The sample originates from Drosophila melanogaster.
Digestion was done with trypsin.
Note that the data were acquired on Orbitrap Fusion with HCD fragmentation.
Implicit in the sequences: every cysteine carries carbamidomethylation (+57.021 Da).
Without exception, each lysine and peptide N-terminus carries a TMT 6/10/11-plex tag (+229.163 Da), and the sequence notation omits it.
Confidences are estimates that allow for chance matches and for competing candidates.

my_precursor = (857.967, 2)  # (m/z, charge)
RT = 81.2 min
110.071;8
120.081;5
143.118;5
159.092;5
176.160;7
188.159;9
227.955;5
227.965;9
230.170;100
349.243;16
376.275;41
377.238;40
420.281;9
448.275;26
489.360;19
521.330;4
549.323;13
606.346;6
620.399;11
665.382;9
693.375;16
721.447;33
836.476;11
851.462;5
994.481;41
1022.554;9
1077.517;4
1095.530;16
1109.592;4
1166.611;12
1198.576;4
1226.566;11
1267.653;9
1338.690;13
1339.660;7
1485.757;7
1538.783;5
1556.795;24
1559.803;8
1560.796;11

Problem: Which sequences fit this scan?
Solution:
1. FATGSWDTMLK (prob. 0.99)

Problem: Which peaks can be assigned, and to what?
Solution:
| m/z | ion |
|---|---|
| 120.081 | Imm-F |
| 159.092 | Imm-W |
| 230.170 | tag ion |
| 349.243 | a1 |
| 376.275 | y1 |
| 377.238 | b1 |
| 420.281 | a2 |
| 448.275 | b2 |
| 489.360 | y2 |
| 521.330 | a3 |
| 549.323 | b3 |
| 606.346 | b4 |
| 620.399 | y3 |
| 665.382 | a5 |
| 693.375 | b5 |
| 721.447 | y4 |
| 836.476 | y5 |
| 994.481 | b7 |
| 1022.554 | y6 |
| 1077.517 | b8-H2O |
| 1095.530 | b8 |
| 1109.592 | y7 |
| 1166.611 | y8 |
| 1198.576 | a9 |
| 1226.566 | b9 |
| 1267.653 | y9 |
| 1338.690 | y10 |
| 1339.660 | b10 |

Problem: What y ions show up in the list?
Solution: y1, y2, y3, y4, y5, y6, y7, y8, y9 and y10.

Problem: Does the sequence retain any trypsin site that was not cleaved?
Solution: Missed cleavages: none.

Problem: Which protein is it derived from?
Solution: Ribosome biogenesis protein WDR12 homolog (CG6724, Q9VKQ3), residues 209 to 219; number of other genes with the same peptide: 1.

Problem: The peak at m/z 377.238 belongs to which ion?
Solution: m/z 377.238: b1, the first residue (F), charge 1+.